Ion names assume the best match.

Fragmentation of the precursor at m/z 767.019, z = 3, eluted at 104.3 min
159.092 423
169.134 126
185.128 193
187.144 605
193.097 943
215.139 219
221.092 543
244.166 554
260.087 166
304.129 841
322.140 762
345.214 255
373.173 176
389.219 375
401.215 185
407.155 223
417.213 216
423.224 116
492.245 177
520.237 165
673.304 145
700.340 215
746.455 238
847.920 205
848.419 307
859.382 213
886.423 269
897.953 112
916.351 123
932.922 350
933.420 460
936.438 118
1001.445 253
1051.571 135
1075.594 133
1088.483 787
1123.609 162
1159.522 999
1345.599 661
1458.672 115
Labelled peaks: [(1159.522, "y_10"), (193.097, "a_2"), (304.129, "b_3-H2O"), (1088.483, "y_9"), (322.140, "b_3"), (1345.599, "y_11"), (187.144, "TI-CO internal"), (244.166, "y_2"), (221.092, "b_2"), (933.420, "y_16^2+i"), (159.092, "imm. W"), (932.922, "y_16^2"), (886.423, "y_7"), (345.214, "y_3"), (1001.445, "y_8"), (407.155, "FGSD internal"), (215.139, "TI internal"), (417.213, "b_4-H2O"), (700.340, "y_6"), (859.382, "y_15^2"), (373.173, "GSDL internal"), (260.087, "GSD internal"), (673.304, "y_11^2"), (936.438, "b_9-H2O"), (1458.672, "y_12")]
Sequence: GYTIFGSDLWASDWSHMTPK, 99%
Mods: none; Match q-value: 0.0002; Observed mass: 2298.035 Da; Stretches of unproven order: G1-Y2, G6-D8, S15-M17, P19-K20

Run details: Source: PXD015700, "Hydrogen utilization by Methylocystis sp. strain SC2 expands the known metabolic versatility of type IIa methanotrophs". Species sampled: Methylocystis hydrogenophila. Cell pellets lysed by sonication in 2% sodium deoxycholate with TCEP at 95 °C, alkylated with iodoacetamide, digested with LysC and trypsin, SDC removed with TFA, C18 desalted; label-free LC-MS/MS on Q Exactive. The digestion used trypsin. The peptides were measured on Q Exactive.